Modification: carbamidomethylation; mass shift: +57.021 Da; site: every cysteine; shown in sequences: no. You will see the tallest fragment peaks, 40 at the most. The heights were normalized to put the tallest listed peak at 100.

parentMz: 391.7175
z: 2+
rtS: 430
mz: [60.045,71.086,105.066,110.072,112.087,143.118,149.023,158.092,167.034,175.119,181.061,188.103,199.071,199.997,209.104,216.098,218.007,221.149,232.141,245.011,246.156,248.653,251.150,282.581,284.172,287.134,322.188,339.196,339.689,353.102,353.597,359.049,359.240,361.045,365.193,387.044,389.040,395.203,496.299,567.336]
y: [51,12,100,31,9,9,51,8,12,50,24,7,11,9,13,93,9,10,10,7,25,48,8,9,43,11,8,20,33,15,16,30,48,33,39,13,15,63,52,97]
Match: SQAHLAR - almost certain
Modified residues: none
Monoisotopic mass: 781.4195 Da
Explained intensity: 56%
Cleavages seen: 5 of 6
Observed mass: 781.420 Da
Residues whose order the peaks leave open: S1-Q2
Fragment annotation: y1 at 175.119, y2 at 246.156, y3 at 359.240, y4 at 496.299, y4^2+ at 248.653, y5 at 567.336, y5^2+ at 284.172, b2 at 216.098, b3 at 287.134, y1-NH3 at 158.092, y6-NH3^2+ at 339.689, b2-NH3 at 199.071, a1 at 60.045, a2 at 188.103, internal-AH at 209.104, internal-HL at 251.150, internal-AHL at 322.188, Imm-H at 110.072, Imm-R-NH3 at 112.087

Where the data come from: The sample was sourced from Mus musculus. The sample: material: cerebrospinal fluid; extract: ENRICH-iST bead enrichment. The protease here was trypsin. MS instrument: Q Exactive.